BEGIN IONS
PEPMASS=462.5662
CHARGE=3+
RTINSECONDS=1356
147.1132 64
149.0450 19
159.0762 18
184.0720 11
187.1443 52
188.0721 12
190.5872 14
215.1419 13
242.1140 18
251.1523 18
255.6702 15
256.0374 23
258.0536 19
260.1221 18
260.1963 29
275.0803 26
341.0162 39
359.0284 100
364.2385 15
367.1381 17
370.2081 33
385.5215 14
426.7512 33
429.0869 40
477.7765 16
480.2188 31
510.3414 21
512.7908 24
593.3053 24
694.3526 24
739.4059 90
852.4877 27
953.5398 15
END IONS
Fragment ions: y1 147.1132 | SA internal 159.0762 | y3 2+ 187.1443 | SAT-H2O internal 242.1140 | HL internal 251.1523 | y4 2+ 255.6702 | b2-NH3 258.0536 | SAT internal 260.1221 | y2 260.1963 | b2 275.0803 | NDH internal 367.1381 | y6 2+ 370.2081 | y7 2+ 426.7512 | INDH internal 480.2188 | y4 510.3414 | y9 2+ 512.7908 | y6 739.4059 | y7 852.4877 | y8 953.5398
Interpretation: NC[Carbamidomethyl]SATINDHLIK - 99%
Elemental formula: C57H96N18O20S; Monoisotopic mass: 1384.6769 Da; Precursor error: -0.1 ppm; Share of listed intensity explained: 61%; Cleavages seen: 9 of 11; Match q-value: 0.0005; Neutral mass: 1384.677 Da; Order not fixed by the main ion series: N1-C2, N7-D8

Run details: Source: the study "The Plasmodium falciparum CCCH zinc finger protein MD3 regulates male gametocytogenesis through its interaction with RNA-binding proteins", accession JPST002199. Sample conditions: organism: Plasmodium falciparum. Protein digestion was performed with trypsin. Which fragmentation method? HCD.